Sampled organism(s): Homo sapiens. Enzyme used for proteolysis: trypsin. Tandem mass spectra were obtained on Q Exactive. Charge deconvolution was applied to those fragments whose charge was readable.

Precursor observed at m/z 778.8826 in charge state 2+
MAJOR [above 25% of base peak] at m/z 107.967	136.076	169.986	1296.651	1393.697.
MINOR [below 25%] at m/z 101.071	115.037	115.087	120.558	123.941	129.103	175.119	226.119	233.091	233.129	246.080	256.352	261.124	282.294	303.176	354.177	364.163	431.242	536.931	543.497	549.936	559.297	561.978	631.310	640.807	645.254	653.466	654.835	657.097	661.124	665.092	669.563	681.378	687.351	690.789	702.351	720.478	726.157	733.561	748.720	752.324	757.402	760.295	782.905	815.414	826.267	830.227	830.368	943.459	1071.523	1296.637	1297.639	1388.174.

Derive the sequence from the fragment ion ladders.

Charge 2+ and m/z 778.8826 put the neutral mass of the precursor at 1555.751 Da.

y series | from C-terminus | start H2O + H+ (19.018):
y1 175.119: +156.101 = R
y2 303.176: +128.057 = Q
y3 431.242: +128.066 = Q
y4 559.297: +128.055 = Q
y5 687.351: +128.054 = Q
y6 815.414: +128.063 = Q
y7 943.459: +128.045 = Q
y8 1071.523: +128.064 = Q
y10 1296.637: +225.114 = tentatively P + Q, order unknown
y11 1393.697: +97.060 = P
MH+ - last y ion: 163.06 = Y

Reading, N- to C-terminus: YP<gap 225.114>QQQQQQQR (unresolved stretches are given as masses).

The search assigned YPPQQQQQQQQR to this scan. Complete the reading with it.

225.114 = PQ (calculated 225.111)
Total: 1555.749 Da calculated, 1555.751 Da from the precursor.

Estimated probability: 99%
Peak labels: 1393.70: y11, 136.08: immonium Y, 233.13: a2, 175.12: y1, 261.12: b2, 1296.64: y10, 559.30: y4, 943.46: y7, 687.35: y5, 1071.52: y8, 354.18: internal-PQQ, 815.41: y6, 101.07: immonium Q, 303.18: y2, 431.24: y3